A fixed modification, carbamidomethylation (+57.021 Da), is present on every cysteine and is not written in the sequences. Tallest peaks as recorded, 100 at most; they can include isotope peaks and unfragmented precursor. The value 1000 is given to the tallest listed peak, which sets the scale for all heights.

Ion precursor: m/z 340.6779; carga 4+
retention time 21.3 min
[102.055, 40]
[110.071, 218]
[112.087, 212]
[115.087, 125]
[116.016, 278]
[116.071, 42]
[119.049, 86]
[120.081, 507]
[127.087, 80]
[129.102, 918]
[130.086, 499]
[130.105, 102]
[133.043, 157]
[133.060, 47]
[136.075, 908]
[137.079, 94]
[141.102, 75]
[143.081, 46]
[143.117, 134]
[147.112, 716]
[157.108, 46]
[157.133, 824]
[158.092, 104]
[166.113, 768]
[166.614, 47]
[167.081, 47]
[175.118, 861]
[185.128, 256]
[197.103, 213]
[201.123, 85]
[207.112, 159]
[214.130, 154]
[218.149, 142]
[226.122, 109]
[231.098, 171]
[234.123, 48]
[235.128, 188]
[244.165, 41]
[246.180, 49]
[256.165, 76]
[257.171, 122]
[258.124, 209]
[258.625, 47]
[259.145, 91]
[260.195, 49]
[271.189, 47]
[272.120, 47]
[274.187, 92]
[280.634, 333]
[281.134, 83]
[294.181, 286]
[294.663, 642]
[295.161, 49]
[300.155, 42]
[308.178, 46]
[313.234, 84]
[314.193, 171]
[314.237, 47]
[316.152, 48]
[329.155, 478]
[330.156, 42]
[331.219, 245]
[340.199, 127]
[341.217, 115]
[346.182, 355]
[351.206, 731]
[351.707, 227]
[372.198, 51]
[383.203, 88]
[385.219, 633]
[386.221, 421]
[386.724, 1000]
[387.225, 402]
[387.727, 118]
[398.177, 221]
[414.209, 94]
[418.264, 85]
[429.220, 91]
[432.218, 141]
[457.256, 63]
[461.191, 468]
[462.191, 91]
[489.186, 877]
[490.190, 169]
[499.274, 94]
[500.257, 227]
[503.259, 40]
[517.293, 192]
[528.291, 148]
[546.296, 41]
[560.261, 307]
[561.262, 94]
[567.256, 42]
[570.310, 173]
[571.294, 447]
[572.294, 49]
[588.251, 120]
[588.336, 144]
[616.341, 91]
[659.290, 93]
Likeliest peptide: GRDCVAIAADRR
Confidence: 99%
Modified residues: only the fixed ones
Molecular formula: C53H94N22O18S
Theoretical neutral mass: 1358.6837 Da
Matched intensity: 47%
Bond coverage: 9 of 11
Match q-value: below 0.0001
From protein: Proteasome subunit beta (MEDL_2024, A0A8S3PRZ5)
Location: 16-27
Order taken from the database: G1-R2, A9-D10
Matched peaks: imm(R-NH3) 112.087; imm(C(cam)) 133.043; y1-H2O 157.108; y1-NH3 158.092; y2++ 166.113; y2++ isotope 166.614; y1 175.118; b2-NH3 197.103; b2 214.130; internal-AIA 256.165; y4++ 259.145; y5++ 294.663; y2-NH3 314.193; b3 329.155; b3 isotope 330.156; y2 331.219; y6++ 351.206; y6++ isotope 351.707; y7++ 386.724; y7++ isotope 387.225; y7++ 2nd isotope 387.727; internal-AADR 414.209; y3-NH3 429.220; a4 461.191; a4 isotope 462.191; b4 489.186; b4 isotope 490.190; y4-H2O 499.274; y4-NH3 500.257; a5 560.261; a5 isotope 561.262; y5-H2O 570.310; y5-NH3 571.294; y5-NH3 isotope 572.294; b5 588.251; b6 659.290

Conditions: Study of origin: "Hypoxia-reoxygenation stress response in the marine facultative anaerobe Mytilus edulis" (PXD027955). The biological material was derived from Mytilus edulis. The sample: material: digestive gland mitochondria; extract: phosphoprotein enrichment; treatment: hypoxia-reoxygenation (10 min anoxia, 15 min reoxygenation). The digestion used trypsin. The data come from Q Exactive.